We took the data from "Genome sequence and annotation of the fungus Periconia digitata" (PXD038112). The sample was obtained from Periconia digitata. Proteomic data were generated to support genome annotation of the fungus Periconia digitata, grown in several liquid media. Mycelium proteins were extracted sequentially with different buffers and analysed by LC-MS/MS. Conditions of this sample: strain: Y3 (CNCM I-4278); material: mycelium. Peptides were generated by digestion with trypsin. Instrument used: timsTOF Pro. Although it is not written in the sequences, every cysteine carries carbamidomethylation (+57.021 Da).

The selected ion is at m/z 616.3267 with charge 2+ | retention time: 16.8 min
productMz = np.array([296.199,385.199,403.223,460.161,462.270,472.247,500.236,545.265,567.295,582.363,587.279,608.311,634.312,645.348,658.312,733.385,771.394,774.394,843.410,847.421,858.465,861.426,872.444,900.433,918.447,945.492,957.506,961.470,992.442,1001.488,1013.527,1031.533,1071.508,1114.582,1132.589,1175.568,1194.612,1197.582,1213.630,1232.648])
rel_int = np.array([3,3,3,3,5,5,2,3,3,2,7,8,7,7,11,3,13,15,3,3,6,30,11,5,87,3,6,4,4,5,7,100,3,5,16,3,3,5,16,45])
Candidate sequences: {"VTLGSEELQQK": "99%"}
Modifications: none; Formula: C52H90N14O20; Calculated monoisotopic mass: 1230.6456 Da; Mass error: -5.5 ppm; Matched intensity: 61%; Bonds covered: 8 of 10; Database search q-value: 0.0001; Protein match: RRM domain-containing protein (PDIGIT_LOCUS10049, A0A9W4UMH0); Neutral mass: 1230.639 Da
Ions assigned:
403.22  y3
645.35  y5
774.39  y6
861.43  y7
918.45  y8
1031.53  y9
1132.59  y10
957.51  b9
843.41  y7-18
900.43  y8-18
1013.53  y9-18
1114.58  y10-18
296.20  b3-18
500.24  int EELQ